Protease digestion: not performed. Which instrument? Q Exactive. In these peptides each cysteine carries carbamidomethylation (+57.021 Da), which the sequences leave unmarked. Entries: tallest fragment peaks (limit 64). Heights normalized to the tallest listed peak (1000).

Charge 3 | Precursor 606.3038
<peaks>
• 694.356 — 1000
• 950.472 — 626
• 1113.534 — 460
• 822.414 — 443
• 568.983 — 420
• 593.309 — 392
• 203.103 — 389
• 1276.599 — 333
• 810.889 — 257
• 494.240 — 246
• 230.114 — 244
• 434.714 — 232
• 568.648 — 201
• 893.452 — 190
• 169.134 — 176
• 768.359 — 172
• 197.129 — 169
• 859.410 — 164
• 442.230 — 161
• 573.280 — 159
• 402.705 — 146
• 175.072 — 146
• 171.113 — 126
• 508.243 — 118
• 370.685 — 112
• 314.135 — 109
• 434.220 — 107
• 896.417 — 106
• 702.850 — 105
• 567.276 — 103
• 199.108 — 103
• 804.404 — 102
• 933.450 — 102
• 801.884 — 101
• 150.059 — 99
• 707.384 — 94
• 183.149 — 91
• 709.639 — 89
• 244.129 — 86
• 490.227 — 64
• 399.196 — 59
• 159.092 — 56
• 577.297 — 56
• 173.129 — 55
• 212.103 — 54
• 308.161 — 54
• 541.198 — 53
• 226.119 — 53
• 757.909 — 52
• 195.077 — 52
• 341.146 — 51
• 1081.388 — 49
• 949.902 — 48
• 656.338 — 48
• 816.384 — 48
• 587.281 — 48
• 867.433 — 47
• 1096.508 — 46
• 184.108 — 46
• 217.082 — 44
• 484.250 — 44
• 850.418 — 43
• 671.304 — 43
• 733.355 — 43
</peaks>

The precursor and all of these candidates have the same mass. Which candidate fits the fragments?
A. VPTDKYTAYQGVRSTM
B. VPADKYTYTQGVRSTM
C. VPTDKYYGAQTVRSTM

Candidate C. b and y ions that find a matching peak: 9 for A, 6 for B and 15 for C.

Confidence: 99%
Annotation:
ion	m/z
y6+	694.356
y9+	950.472
y10+	1113.534
y7+	822.414
y5+	593.309
y11+	1276.599
y14++	810.889
y4+	494.240
int. QT	230.114
y8+	893.452
a2+	169.134
int. PTDKYY	768.359
b2+	197.129
y15++	859.410
int. PTDK	442.230
y15+++	573.280
y7-H2O++	402.705
int. PT-CO	171.113
int. TDKY	508.243
int. PTD	314.135
b7++	434.220
y12++	702.850
int. PT	199.108
y7-H2O+	804.404
y9-NH3+	933.450
y14-H2O++	801.884
y1+	150.059
int. DK	244.129
int. QT-H2O	212.103
b7+	867.433
y10-NH3+	1096.508
int. TD	217.082